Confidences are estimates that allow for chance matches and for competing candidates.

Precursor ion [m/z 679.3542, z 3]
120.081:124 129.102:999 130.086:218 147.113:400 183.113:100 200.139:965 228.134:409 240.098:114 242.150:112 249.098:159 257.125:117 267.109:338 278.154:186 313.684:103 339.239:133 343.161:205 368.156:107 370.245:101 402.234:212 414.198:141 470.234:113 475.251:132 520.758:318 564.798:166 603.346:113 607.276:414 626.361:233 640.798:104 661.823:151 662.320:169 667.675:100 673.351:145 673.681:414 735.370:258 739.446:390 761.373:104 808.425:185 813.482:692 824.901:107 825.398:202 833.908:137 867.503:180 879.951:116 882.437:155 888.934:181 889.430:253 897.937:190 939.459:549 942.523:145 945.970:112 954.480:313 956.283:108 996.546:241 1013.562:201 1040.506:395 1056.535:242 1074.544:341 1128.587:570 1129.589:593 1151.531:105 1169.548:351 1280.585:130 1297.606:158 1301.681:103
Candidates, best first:
1. KLQQQLQETGFKGEE[Methyl]MK (0.80)
2. KLQQQLQETGFKGE[Methyl]EMK (0.10)
Too few site-determining ions to place the modification firmly.
Observed mass: 2035.041 Da
Peak annotations (top candidate):
120.081 124 immonium F
129.102 999 y_1-H2O
130.086 218 y_1-NH3
147.113 400 y_1
183.113 100 unassigned
200.139 965 unassigned
228.134 409 unassigned
240.098 114 unassigned
242.150 112 int. LQ
249.098 159 unassigned
257.125 117 int. QQ
267.109 338 unassigned
278.154 186 y_2
313.684 103 b_5^2
339.239 133 unassigned
343.161 205 unassigned
368.156 107 unassigned
370.245 101 b_3
402.234 212 unassigned
414.198 141 unassigned
470.234 113 y_8^2
475.251 132 unassigned
520.758 318 y_9^2
564.798 166 unassigned
603.346 113 unassigned
607.276 414 y_5
626.361 233 b_5
640.798 104 y_11-NH3^2
661.823 151 unassigned
662.320 169 unassigned
667.675 100 unassigned
673.351 145 precursor-H2O^3
673.681 414 precursor-NH3^3
735.370 258 y_6
739.446 390 b_6
761.373 104 unassigned
808.425 185 b_14^2
813.482 692 unassigned
824.901 107 y_14-H2O^2
825.398 202 y_14-NH3^2
833.908 137 y_14^2
867.503 180 b_7
879.951 116 b_15^2
882.437 155 y_7
888.934 181 y_15-H2O^2
889.430 253 y_15-NH3^2
897.937 190 y_15^2
939.459 549 y_8
942.523 145 unassigned
945.970 112 y_16-NH3^2
954.480 313 y_16^2
956.283 108 unassigned
996.546 241 b_8
1013.562 201 unassigned
1040.506 395 y_9
1056.535 242 unassigned
1074.544 341 unassigned
1128.587 570 unassigned
1129.589 593 unassigned
1151.531 105 y_10-H2O
1169.548 351 y_10
1280.585 130 y_11-NH3
1297.606 158 y_11
1301.681 103 b_11

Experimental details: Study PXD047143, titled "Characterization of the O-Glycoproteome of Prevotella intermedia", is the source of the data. Organism(s): Prevotella intermedia ATCC 25611 = DSM 20706. The peptides come from proteins digested with trypsin. Recorded on Orbitrap Fusion Lumos.